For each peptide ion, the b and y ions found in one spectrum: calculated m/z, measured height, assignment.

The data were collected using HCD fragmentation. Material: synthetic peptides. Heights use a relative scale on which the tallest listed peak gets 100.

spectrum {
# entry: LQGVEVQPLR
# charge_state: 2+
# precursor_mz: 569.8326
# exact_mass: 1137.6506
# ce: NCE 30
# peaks
175.119  18 [y1+],
242.150  43 [b2+],
299.171  16 [b3+],
385.256  20 [y3+],
398.240  4 [b4+],
513.314  16 [y4+],
612.383  13 [y5+],
626.351  4 [b6+],
741.425  38 [y6+],
840.494  9 [y7+],
897.515  100 [y8+]
}

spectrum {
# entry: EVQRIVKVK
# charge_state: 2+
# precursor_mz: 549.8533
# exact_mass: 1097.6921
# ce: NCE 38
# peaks
147.113  69 [y1+],
246.181  35 [y2+],
374.276  10 [y3+],
476.801  18 [b8++],
513.278  25 [b4+],
626.362  16 [b5+],
725.430  44 [b6+],
853.525  100 [b7+],
870.588  10 [y7+],
952.594  17 [b8+]
}

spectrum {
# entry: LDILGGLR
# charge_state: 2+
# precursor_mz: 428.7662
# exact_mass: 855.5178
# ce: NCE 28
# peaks
175.119  4 [y1+],
229.118  35 [b2+],
258.169  1 [y5++],
288.203  1 [y2+],
314.711  6 [y6++],
342.202  30 [b3+],
345.224  7 [y3+],
402.246  100 [y4+],
455.286  2 [b4+],
515.330  87 [y5+],
628.414  58 [y6+],
743.441  38 [y7+]
}

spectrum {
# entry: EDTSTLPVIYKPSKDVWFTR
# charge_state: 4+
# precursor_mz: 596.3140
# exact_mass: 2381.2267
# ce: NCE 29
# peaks
175.119  8 [y1+],
245.077  9 [b2+],
346.124  3 [b3+],
423.235  9 [y3+],
568.298  39 [y9++],
579.323  100 [y14+++],
609.314  14 [y4+],
617.017  18 [y15+++],
632.346  9 [y10++],
708.383  8 [y5+],
713.878  18 [y11++],
770.420  37 [y12++],
780.419  11 [b14++],
819.954  22 [y13++],
823.410  4 [y6+],
868.480  84 [y14++],
925.022  3 [y15++],
975.546  4 [y16++],
1135.589  15 [y9+],
1426.748  4 [y11+]
}

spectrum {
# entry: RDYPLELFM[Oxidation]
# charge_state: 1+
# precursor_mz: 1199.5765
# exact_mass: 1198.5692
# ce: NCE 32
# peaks
166.053  4 [y1+],
272.135  68 [b2+],
313.122  3 [y2+],
435.199  34 [b3+],
532.251  2 [b4+],
645.336  13 [b5+],
765.385  6 [y6+],
774.378  100 [b6+],
887.462  25 [b7+],
1034.531  71 [b8+]
}

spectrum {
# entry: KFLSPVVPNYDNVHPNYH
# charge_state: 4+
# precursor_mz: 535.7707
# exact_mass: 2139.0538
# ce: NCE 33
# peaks
156.077  100 [y1+],
265.622  1 [y4++],
276.171  1 [b2+],
287.173  3 [b5++],
319.140  29 [y2+],
334.151  2 [y5++],
389.255  4 [b3+],
433.183  5 [y3+],
440.707  2 [y7++],
457.202  25 [y11+++],
476.287  19 [b4+],
491.790  1 [b9++],
498.220  4 [y8++],
530.236  45 [y4+],
573.340  9 [b5+],
579.752  9 [y9++],
636.773  11 [y10++],
667.295  9 [y5+],
672.408  53 [b6+],
685.300  24 [y11++],
734.834  1 [y12++],
766.363  1 [y6+],
771.476  8 [b7+],
880.406  3 [y7+],
995.433  4 [y8+],
1158.496  3 [y9+],
1272.539  1 [y10+]
}

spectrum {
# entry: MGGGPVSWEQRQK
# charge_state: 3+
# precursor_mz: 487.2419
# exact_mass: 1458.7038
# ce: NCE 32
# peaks
147.113  8 [y1+],
189.069  9 [b2+],
246.091  2 [b3+],
303.112  2 [b4+],
431.272  6 [y3+],
437.730  2 [y6++],
481.246  15 [y7++],
530.780  3 [y8++],
559.331  16 [y4+],
579.307  23 [y9++],
607.817  18 [y10++],
636.328  21 [y11++],
664.839  100 [y12++],
688.374  23 [y5+],
874.453  30 [y6+],
961.485  52 [y7+],
1060.553  7 [y8+]
}

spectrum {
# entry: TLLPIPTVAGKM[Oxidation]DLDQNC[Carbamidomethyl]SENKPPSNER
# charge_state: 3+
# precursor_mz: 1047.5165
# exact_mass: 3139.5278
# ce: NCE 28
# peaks
175.119  13 [y1+],
215.139  100 [b2+],
328.223  21 [b3+],
350.175  4 [y6++],
418.204  3 [y3+],
425.276  24 [b4+],
538.360  4 [b5+],
602.289  10 [y5+],
699.342  87 [y6+],
780.347  7 [y13++],
827.437  7 [y7+],
894.402  4 [y15++],
941.480  10 [y8+],
1025.434  4 [y17++],
1070.522  4 [y9+],
1100.535  4 [b20++],
1117.992  7 [y19++],
1153.510  7 [y20++],
1157.555  5 [y10+],
1157.556  5 [b21++],
1203.045  5 [y21++],
1253.568  2 [y22++],
1302.095  27 [y23++],
1358.637  3 [y24++],
1407.163  11 [y25++],
1559.687  7 [y13+]
}

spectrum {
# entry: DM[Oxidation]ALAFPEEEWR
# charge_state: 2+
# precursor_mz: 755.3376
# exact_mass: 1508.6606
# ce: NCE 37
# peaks
175.119  18 [y1+],
263.070  100 [b2+],
334.107  92 [b3+],
361.198  32 [y2+],
423.193  3 [y6++],
447.191  11 [b4+],
490.241  12 [y3+],
496.727  1 [y7++],
518.228  4 [b5+],
619.283  15 [y4+],
748.326  3 [y5+],
845.379  70 [y6+],
992.447  39 [y7+],
1063.484  49 [y8+],
1176.568  14 [y9+],
1247.605  15 [y10+]
}

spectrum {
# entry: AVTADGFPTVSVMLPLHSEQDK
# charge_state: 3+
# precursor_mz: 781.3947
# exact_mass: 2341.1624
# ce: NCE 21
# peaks
171.113  33 [b2+],
272.160  19 [b3+],
343.198  5 [b4+],
458.225  9 [b5+],
477.238  2 [y8++],
515.246  3 [b6+],
533.780  2 [y9++],
662.314  10 [b7+],
692.350  2 [y12++],
741.885  3 [y13++],
792.409  2 [y14++],
840.935  100 [y15++],
914.469  15 [y16++],
942.980  45 [y17++],
953.469  7 [y8+],
1000.493  75 [y18++],
1036.012  47 [y19++],
1086.536  89 [y20++],
1197.593  3 [y10+],
1383.694  2 [y12+]
}

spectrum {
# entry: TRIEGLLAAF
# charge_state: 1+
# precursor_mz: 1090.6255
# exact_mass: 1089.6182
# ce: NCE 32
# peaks
258.156  17 [b2+],
500.283  100 [b4+],
783.472  18 [b7+],
854.509  26 [b8+],
925.547  45 [b9+]
}

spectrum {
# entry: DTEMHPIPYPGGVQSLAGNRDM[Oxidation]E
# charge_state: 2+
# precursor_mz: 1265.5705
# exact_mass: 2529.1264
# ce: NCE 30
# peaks
217.082  3 [b2+],
346.124  23 [b3+],
477.165  9 [b4+],
566.224  2 [y4+],
614.224  100 [b5+],
711.277  34 [b6+],
723.836  15 [y14++],
737.288  5 [y6+],
805.367  2 [y15++],
805.369  2 [b15++],
808.325  7 [y7+],
824.361  70 [b7+],
853.894  12 [y16++],
910.436  2 [y17++],
921.409  4 [y8+],
921.413  4 [b8+],
958.962  6 [y18++],
1008.441  5 [y9+],
1027.492  12 [y19++],
1061.013  8 [b20++],
1084.477  21 [b9+],
1093.012  4 [y20++],
1118.526  10 [b21++],
1136.500  4 [y10+],
1157.533  3 [y21++],
1208.057  7 [y22++],
1235.568  2 [y11+],
1394.641  2 [b13+],
1446.664  25 [y14+],
1522.699  3 [b14+],
1609.728  4 [y15+],
1609.732  4 [b15+],
1706.780  48 [y16+],
1793.853  3 [b17+],
1819.864  4 [y17+],
1916.917  24 [y18+]
}

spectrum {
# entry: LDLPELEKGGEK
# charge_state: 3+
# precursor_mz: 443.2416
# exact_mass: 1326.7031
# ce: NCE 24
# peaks
147.113  3 [y1+],
229.118  33 [b2+],
259.650  1 [y5++],
342.202  5 [b3+],
380.714  2 [y7++],
390.198  2 [y4+],
439.255  1 [b4+],
445.235  3 [y8++],
493.761  100 [y9++],
498.274  1 [b9++],
518.293  2 [y5+],
550.303  88 [y10++],
568.298  1 [b5+],
607.817  76 [y11++],
647.336  2 [y6+],
760.420  2 [y7+],
889.463  2 [y8+],
986.515  4 [y9+]
}

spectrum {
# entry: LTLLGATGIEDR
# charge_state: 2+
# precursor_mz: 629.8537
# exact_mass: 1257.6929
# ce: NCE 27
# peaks
175.119  4 [y1+],
215.139  19 [b2+],
290.146  3 [y2+],
328.223  23 [b3+],
345.674  1 [y6++],
381.193  1 [y7++],
409.704  1 [y8++],
419.188  4 [y3+],
441.307  8 [b4+],
466.246  5 [y9++],
498.329  2 [b5+],
522.788  12 [y10++],
532.273  3 [y4+],
569.366  2 [b6+],
573.312  2 [y11++],
589.294  17 [y5+],
670.413  1 [b7+],
690.342  22 [y6+],
727.435  1 [b8+],
761.379  15 [y7+],
818.400  100 [y8+],
840.519  1 [b9+],
931.484  32 [y9+],
1044.568  13 [y10+],
1145.616  2 [y11+]
}